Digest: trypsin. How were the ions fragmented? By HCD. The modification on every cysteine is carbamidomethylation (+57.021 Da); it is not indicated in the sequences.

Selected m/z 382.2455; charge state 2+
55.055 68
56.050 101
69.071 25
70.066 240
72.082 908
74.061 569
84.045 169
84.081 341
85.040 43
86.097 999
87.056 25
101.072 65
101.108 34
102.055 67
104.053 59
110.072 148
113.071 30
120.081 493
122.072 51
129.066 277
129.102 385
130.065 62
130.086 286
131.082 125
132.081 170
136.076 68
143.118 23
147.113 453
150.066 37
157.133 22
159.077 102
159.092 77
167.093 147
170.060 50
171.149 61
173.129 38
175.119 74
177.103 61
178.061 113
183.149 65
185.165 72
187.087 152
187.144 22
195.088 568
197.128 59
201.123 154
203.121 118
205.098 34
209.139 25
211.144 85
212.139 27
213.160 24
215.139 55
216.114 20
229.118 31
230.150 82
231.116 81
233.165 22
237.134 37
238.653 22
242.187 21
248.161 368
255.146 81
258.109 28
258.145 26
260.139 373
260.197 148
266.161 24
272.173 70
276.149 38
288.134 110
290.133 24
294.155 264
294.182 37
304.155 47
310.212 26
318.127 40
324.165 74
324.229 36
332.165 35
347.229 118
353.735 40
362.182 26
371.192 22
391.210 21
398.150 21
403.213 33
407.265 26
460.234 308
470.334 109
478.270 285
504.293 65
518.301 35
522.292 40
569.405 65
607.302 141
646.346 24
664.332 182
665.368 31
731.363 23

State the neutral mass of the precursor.
The m/z less the proton mass (1.00728), all multiplied by 2, is 762.476 Da.

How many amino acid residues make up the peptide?
7 residues.

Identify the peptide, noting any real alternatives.
GHVPILK, firm, 98%

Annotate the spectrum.
70.066: imm(P) | 72.082: imm(V) | 84.081: imm(K-NH3) | 86.097: imm(L/I) | 101.108: imm(K) | 110.072: imm(H) | 129.102: y1-H2O | 130.086: y1-NH3 | 147.113: y1 | 167.093: a2 | 195.088: b2 | 242.187: y2-H2O | 260.197: y2 | 266.161: a3 | 276.149: b3-H2O | 294.155: b3 | 310.212: internal VPI | 324.229: internal PIL | 353.735: y6^2 | 391.210: b4 | 470.334: y4 | 504.293: b5 | 569.405: y5